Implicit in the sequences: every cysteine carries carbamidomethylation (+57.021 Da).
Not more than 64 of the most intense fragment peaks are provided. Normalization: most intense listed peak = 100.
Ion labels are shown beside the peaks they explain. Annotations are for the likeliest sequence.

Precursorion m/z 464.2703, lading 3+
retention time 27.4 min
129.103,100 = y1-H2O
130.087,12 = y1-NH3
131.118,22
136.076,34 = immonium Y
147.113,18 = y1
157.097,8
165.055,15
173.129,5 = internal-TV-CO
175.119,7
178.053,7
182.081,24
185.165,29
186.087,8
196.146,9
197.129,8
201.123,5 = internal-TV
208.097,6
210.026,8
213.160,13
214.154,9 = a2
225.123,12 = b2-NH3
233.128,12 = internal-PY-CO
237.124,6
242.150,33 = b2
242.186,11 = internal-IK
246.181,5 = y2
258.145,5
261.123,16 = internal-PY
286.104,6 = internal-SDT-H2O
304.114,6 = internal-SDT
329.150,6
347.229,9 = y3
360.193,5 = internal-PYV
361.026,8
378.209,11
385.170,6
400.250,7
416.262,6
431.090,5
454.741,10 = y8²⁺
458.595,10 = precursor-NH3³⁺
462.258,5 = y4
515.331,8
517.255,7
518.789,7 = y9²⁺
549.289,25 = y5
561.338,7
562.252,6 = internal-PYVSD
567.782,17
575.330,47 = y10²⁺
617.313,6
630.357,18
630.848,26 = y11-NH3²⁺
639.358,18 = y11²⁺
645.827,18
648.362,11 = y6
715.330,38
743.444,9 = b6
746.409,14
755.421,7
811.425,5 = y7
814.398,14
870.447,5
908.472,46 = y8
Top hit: LQIKPYVSDTVK (99%)
Modifications: none
Precursor error: +1.7 ppm
Intensity explained: 58%
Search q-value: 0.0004
Protein's organism: Dictyostelium discoideum
Observed mass: 1389.789 Da

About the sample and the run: Sampled organism(s): Dictyostelium discoideum. Sample conditions: strain: AX3; genotype: wild type; treatment: immunoprecipitation with anti-O-Ser-fucose antibody; extract: anti-FOS immunoprecipitate. The peptides result from digestion with trypsin. Fragmentation: HCD; instrument: Q Exactive Plus.